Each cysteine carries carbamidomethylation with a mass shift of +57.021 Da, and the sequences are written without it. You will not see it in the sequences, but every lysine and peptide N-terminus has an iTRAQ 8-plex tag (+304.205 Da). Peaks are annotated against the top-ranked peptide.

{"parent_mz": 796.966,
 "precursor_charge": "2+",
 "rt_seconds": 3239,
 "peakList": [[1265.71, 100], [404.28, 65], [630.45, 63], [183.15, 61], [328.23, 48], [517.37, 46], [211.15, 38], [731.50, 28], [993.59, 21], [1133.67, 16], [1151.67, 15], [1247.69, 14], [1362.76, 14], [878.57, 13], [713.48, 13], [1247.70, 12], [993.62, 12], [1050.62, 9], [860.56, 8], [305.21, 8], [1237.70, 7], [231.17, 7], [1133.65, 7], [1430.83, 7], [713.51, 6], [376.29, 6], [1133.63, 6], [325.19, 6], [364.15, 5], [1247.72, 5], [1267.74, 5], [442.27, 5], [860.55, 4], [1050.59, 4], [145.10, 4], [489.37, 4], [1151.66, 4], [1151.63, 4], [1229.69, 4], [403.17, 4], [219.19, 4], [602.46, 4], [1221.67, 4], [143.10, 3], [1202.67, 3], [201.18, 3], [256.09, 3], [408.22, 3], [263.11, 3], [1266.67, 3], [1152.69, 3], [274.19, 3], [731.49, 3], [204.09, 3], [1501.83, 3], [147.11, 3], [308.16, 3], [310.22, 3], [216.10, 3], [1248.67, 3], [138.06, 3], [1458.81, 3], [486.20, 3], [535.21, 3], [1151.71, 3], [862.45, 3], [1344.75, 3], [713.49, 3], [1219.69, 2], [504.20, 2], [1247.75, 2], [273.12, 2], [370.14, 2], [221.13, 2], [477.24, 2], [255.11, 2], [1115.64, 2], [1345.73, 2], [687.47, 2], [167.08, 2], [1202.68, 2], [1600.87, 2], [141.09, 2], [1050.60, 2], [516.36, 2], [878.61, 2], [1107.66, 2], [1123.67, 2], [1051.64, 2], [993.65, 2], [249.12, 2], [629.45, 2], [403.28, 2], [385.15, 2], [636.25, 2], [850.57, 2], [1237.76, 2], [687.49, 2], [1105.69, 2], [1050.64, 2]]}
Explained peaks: {"y2 +IV": 231.17, "y3 +P": 328.23, "y4 +N": 442.27, "y8": 862.45, "b1 +V": 404.28, "b2 +L": 517.37, "b3 +L": 630.45, "b4 +T": 731.50, "b5 +F": 878.57, "b6 +D": 993.59, "b7 +G": 1050.62, "b8 +T": 1151.66, "b9 +N": 1265.71, "b10 +P": 1362.76, "y3-H2O": 310.22, "b4-H2O": 713.48, "b5-H2O": 860.56, "b8-H2O": 1133.65, "b9-H2O": 1247.70, "b9-NH3": 1248.67, "b10-H2O": 1344.75, "b10-NH3": 1345.73, "b11-NH3": 1458.81, "a1": 376.29, "a2": 489.37, "a3": 602.46, "a5": 850.57, "a8": 1123.67, "internal-PI-CO": 183.15, "internal-PI": 211.15, "internal-TN": 216.10, "internal-TF-CO": 221.13, "internal-TF": 249.12, "internal-GTN-H2O": 255.11, "internal-FD": 263.11, "internal-GTN": 273.12, "internal-NPI": 325.19, "internal-TFD": 364.15, "internal-LTFD": 477.24, "intact tag": 305.21}
Putative IDs:
  VLLTFDGTNPIV [0.99]
Mods: only the fixed ones | Intensity explained: 74% | Bond coverage: 10 of 11 | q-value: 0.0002 | Taxon: Arachis hypogaea | Neutral mass: 1591.917 Da | Order not fixed by the main ion series: I11-V12

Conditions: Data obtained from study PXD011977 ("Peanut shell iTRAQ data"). The sample was obtained from Arachis hypogaea. The proteins were cleaved with trypsin. The instrument in this experiment was TripleTOF 5600.